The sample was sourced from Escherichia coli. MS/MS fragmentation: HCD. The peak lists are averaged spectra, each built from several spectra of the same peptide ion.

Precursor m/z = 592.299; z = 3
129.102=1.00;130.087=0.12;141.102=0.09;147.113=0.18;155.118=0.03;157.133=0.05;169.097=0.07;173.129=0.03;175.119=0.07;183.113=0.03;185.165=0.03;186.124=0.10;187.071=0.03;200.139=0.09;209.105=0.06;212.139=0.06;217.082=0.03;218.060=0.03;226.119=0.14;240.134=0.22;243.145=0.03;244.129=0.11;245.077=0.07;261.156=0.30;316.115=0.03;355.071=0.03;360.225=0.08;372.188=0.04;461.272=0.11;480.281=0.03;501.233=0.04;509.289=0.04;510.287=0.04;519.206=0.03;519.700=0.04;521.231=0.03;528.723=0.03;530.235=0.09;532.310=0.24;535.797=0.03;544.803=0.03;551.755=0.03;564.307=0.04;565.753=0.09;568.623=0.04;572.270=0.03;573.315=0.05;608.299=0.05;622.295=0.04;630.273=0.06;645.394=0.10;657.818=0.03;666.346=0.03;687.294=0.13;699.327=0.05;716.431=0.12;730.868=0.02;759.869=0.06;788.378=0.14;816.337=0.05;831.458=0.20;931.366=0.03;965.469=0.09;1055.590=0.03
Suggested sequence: AKD(cam)EADEKDAIATVNK
Confidence in the match: very low, 35%
Also possible: (cam)-AKDEADEKDAIATVNK [very low, 30%]; AKDE(cam)ADEKDAIATVNK [very low, 25%]
Localization is not certain.
Protein: Small ribosomal subunit protein bS1 (rpsA, P0AG67) | Position in protein: 521-536
Assigned peaks, assuming the first:
- 129.102: y1-H2O
- 261.156: y2
- 532.310: y5
- 831.458: y8
- 147.113: y1
- 788.378: y14 2+
- 687.294: b6
- 130.087: y1-NH3
- 716.431: y7
- 244.129: y2-NH3
- 461.272: y4
- 645.394: y6
- 530.235: b9 2+
- 565.753: b10 2+
- 200.139: b2
- 360.225: y3
- 245.077: int(DE)
- 816.337: b7
- 699.327: b13-H2O 2+
- 622.295: b11 2+
- 568.623: y15 3+
- 501.233: b4
- 372.188: b3
- 572.270: b5
- 217.082: int(DE-CO)
- 521.231: b9-H2O 2+
- 187.071: int(AD)
- 183.113: b2-NH3
- 535.797: y10-H2O 2+
- 657.818: b12 2+
- 243.145: y2-H2O
- 316.115: int(EAD)
- 480.281: y9 2+
- 544.803: y10 2+